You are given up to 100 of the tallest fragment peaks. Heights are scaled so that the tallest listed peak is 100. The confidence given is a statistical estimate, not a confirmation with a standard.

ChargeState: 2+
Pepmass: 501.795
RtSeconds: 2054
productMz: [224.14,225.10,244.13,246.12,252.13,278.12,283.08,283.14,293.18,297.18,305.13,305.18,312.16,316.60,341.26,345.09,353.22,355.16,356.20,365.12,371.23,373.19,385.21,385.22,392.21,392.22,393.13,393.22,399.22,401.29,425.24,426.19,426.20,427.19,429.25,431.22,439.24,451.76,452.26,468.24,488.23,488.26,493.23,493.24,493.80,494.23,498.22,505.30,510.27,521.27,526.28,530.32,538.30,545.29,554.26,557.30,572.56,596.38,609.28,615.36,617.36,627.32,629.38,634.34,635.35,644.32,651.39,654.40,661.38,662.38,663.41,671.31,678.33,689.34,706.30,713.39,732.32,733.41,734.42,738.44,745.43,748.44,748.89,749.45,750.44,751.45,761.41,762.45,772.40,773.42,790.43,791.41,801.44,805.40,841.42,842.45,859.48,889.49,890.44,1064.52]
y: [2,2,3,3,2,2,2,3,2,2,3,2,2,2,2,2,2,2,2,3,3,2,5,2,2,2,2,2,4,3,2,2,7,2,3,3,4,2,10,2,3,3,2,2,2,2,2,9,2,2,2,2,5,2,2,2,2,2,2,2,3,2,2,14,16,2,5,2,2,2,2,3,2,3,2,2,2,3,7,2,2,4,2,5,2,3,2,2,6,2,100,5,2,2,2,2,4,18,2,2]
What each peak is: 305.18 is y3 +ASK, 392.21 is y4 +S, 505.30 is y5 +L, 634.34 is y6 +E, 733.41 is y7 +V, 790.43 is y8 +G, 889.49 is y9 +V, 773.42 is y8-NH3, 385.21 is internal-VGVE, 399.22 is internal-GVEL
Top candidate: IVGVELSASK, probability 0.99
Molecular formula: C44H79N11O15 | Calculated mass: 1001.5757 Da | Intensity explained: 39% | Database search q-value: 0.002 | Order not fixed by the main ion series: A8-K10

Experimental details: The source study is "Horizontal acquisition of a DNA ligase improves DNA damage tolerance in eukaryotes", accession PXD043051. The biological material was derived from Adineta vaga. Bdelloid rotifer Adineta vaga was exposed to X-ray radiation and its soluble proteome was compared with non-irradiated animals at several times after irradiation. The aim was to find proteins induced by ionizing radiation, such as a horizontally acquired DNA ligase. Protease for the digest: trypsin. Tandem mass spectra were obtained on timsTOF Pro.